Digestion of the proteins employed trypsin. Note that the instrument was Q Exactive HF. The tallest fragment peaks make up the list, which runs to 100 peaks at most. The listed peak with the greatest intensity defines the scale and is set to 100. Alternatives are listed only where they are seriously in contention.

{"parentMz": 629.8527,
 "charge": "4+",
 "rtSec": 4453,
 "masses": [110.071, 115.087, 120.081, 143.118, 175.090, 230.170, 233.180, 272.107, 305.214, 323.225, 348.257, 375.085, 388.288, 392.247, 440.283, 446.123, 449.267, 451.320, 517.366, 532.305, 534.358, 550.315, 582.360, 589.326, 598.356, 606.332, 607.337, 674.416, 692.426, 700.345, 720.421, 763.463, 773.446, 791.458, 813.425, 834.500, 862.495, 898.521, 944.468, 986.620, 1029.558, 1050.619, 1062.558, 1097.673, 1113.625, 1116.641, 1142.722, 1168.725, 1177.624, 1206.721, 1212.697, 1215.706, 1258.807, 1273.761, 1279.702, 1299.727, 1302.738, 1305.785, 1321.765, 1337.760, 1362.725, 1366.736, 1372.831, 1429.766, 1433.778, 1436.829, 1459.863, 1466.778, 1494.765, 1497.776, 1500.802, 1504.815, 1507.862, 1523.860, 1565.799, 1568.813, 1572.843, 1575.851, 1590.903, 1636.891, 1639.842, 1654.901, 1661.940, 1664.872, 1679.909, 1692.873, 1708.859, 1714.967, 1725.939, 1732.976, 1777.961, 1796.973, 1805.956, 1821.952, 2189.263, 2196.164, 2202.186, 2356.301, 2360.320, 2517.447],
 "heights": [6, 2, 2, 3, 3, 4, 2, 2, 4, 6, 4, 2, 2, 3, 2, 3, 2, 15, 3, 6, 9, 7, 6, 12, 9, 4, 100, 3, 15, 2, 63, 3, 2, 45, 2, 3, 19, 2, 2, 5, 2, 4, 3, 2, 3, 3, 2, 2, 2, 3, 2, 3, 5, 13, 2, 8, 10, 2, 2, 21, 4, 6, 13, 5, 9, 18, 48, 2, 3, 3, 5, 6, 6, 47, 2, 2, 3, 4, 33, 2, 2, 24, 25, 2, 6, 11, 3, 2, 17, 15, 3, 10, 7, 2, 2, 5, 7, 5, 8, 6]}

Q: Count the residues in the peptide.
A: The peptide is 18 residues long.

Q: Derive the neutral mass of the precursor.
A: 2515.382 Da, the result of (m/z minus 1.00728) times 4.

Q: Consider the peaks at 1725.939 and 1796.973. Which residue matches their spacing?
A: A difference of 71.034 is observed; it matches alanine (A), residue mass 71.037.

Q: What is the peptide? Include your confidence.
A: {"(+304.21)-SGTGIAAMSVMRPELIM(+15.99)K(+304.21)": "near certain, 99%"}

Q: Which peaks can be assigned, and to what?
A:
305.21  cleaved tag
392.25  b1
449.27  b2
451.32  y1
532.31  b3-H2O
534.36  y2-CH4SO
550.32  b3
589.33  b4-H2O
598.36  y2
607.34  b4
692.43  a5
720.42  b5
763.46  a6
773.45  b6-H2O
791.46  b6
834.50  a7
862.50  b7
986.62  y6-CH4SO
1050.62  y6
1062.56  b9-H2O
1142.72  y7-CH4SO
1206.72  y7
1273.76  y8-CH4SO
1337.76  y8
1372.83  y9-CH4SO
1436.83  y9
1459.86  y10-CH4SO
1466.78  b12
1523.86  y10
1590.90  y11-CH4SO
1636.89  y11-H2O
1654.90  y11
1661.94  y12-CH4SO
1664.87  a14
1692.87  b14
1725.94  y12
1732.98  y13-CH4SO
1777.96  a15
1796.97  y13
1805.96  b15

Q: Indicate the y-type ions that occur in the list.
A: y1, y2, y6, y7, y8, y9, y10, y11, y12 and y13.

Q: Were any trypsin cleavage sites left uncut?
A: None.